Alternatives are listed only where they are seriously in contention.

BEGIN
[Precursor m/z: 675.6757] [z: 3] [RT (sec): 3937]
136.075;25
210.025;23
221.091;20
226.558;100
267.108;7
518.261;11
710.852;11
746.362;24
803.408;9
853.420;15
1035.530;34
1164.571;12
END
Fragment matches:
mz,ion
1035.530,y8
518.261,y8(2+)
1164.571,y9
710.852,y12(2+)
746.362,y13(2+)
853.420,y15(2+)
221.091,b2
136.075,Imm-Y
Best hit: YGVTIAAGQEPMKDEIFR
Conf.: good
Modifications: none
Chemical formula: C90H141N23O28S
Precursor error: +0.8 ppm
Bonds covered: 6 of 17
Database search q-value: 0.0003
Order not fixed by the main ion series: Y1-G2, T4-I5, A7-Q9, P11-R18

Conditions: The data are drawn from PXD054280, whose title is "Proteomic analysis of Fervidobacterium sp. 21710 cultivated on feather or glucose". Sample details: organism: Fervidobacterium sp; strain: DSM 21710; genome: CP126500. The sample was digested using trypsin. Instrument: Orbitrap Exploris 480.